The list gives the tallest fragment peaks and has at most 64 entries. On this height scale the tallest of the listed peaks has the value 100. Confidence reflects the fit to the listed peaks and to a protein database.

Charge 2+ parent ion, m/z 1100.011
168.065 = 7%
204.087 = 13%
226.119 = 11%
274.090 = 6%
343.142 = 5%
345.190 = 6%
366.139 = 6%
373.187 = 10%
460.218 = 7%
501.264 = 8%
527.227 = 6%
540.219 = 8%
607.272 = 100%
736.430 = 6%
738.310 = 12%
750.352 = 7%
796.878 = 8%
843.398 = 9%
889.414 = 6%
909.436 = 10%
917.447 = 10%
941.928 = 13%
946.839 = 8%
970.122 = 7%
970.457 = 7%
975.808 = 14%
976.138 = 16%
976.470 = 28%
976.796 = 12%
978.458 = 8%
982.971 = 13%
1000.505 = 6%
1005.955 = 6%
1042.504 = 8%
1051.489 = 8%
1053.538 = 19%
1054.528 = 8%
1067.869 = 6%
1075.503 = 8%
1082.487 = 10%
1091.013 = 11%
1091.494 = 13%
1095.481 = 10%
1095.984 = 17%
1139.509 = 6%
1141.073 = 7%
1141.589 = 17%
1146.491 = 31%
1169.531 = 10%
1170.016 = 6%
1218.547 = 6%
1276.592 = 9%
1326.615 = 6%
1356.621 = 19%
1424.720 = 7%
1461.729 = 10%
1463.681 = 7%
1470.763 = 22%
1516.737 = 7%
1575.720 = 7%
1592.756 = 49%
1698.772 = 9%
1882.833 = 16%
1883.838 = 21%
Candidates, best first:
1. STKPSPMNPLPSSHMPGAFSE 0.90
Chemical formula: C95H147N25O31S2 | Backbone bonds with an ion: 9 of 20 | Protein's organism: Homo sapiens
Annotation: int(PGA) = 226.12 | int(PMN) = 343.14 | int(PGAF) = 373.19 | int(PGAFS) = 460.22 | b5 = 501.26 | int(PSPMN) = 527.23 | int(PSSHM) = 540.22 | y6 = 607.27 | y7 = 738.31 | b15++ = 796.88 | b8 = 843.40 | b18++ = 909.44 | y18++ = 941.93 | b19++ = 982.97 | y19++ = 1005.96 | b10 = 1053.54 | precursor-H2O++ = 1091.01 | precursor-NH3++ = 1091.49 | y11 = 1146.49 | y13 = 1356.62 | b14 = 1461.73 | b15-NH3 = 1575.72 | b15 = 1592.76 | y16 = 1698.77 | y18 = 1882.83 | y18 iso1 = 1883.84

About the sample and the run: The sample originates from Homo sapiens. Conditions of this sample: strain: HEK293T; material: virus-like particles; genotype: GAG-unrelated bait (control). For these spectra the fragmentation method was HCD.